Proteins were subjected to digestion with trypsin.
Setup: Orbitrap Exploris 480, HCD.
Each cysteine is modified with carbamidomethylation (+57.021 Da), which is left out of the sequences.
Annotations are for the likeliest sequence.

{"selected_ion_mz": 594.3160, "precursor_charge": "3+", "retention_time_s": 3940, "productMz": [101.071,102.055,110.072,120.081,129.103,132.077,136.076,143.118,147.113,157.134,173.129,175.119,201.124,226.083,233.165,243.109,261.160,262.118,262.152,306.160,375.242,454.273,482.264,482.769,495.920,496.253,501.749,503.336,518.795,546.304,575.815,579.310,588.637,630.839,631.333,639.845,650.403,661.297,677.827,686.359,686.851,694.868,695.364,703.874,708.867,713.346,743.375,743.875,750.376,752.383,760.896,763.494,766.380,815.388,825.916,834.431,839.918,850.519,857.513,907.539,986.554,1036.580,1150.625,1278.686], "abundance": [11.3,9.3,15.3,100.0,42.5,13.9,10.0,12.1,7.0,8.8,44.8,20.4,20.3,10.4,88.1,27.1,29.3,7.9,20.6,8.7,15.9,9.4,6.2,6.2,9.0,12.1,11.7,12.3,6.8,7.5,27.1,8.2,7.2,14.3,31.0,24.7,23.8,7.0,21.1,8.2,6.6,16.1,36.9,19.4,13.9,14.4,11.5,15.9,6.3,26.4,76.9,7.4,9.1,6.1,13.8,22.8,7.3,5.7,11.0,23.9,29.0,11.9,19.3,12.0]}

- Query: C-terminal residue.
  R = arginine.

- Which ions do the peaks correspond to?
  [(101.071, "immonium Q"), (102.055, "immonium E"), (120.081, "immonium F"), (173.129, "int. SI-28"), (175.119, "y1"), (201.124, "int. SI"), (233.165, "a2"), (243.109, "int. NQ"), (261.160, "b2"), (262.118, "int. FN"), (262.152, "y2"), (454.273, "y8^2"), (503.336, "y4"), (518.795, "y9^2"), (575.815, "y10^2"), (588.637, "prec-17^3"), (630.839, "y11-18^2"), (631.333, "y11-17^2"), (639.845, "y11^2"), (650.403, "y5"), (694.868, "y12-18^2"), (695.364, "y12-17^2"), (703.874, "y12^2"), (752.383, "y13-17^2"), (760.896, "y13^2"), (825.916, "y14-17^2"), (834.431, "y14^2"), (850.519, "y7"), (907.539, "y8"), (1036.580, "y9"), (1150.625, "y10"), (1278.686, "y11")]

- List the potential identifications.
  LFNQQNEGSIFKISR
Estimated confidence: 99%

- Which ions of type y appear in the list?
  y1, y2, y4, y5, y7, y8, y9, y10, y11, y12, y13 and y14.

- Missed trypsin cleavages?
  Yes, 1; the enzyme did not cut after K12.